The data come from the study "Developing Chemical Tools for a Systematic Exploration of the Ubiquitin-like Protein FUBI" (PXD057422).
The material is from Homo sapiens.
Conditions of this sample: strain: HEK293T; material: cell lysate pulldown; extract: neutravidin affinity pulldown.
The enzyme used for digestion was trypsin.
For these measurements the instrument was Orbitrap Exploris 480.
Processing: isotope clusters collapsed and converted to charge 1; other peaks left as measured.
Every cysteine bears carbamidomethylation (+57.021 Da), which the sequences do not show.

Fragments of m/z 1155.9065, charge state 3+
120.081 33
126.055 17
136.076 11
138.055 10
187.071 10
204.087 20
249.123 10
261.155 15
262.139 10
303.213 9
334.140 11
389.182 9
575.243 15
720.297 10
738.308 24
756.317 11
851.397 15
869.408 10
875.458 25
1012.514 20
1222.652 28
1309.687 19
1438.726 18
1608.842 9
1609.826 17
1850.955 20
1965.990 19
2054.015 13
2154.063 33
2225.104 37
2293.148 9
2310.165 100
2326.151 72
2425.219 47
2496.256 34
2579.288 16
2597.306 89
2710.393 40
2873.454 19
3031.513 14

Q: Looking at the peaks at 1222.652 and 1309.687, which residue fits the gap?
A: A difference of 87.035 is observed; it matches serine (S), residue mass 87.032.

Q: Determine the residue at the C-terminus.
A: K (lysine).

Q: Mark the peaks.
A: 261.16 -> y_2, 875.46 -> y_8, 1012.51 -> y_9, 1222.65 -> y_11, 1309.69 -> y_12, 1438.73 -> y_13, 1609.83 -> y_14, 1965.99 -> y_17, 2154.06 -> y_19, 2225.10 -> y_20, 2326.15 -> y_21, 2425.22 -> y_22, 2496.26 -> y_23, 2597.31 -> y_24, 2710.39 -> y_25, 2873.45 -> y_26, 3031.51 -> y_28, 187.07 -> b_2, 334.14 -> b_3, 756.32 -> b_7, 869.41 -> b_8, 2579.29 -> y_24-18, 575.24 -> b_6-18, 738.31 -> b_7-18, 851.40 -> b_8-18, 249.12 -> internal FT, 120.08 -> imm(F), 136.08 -> imm(Y)

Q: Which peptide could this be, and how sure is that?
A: GEFTGTYITAVTATSNEIK(carb)ESPLHGTQNTINK - 90%

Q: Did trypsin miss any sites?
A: No.

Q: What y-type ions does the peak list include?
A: y2, y8, y9, y11, y12, y13, y14, y17, y19, y20, y21, y22, y23, y24, y25, y26 and y28.

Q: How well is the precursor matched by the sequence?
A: That is an error of -2.4 ppm, since the calculated m/z is 1155.9093.

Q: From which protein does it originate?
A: Avidin (AVD, P02701, Gallus gallus), residues 51 to 82.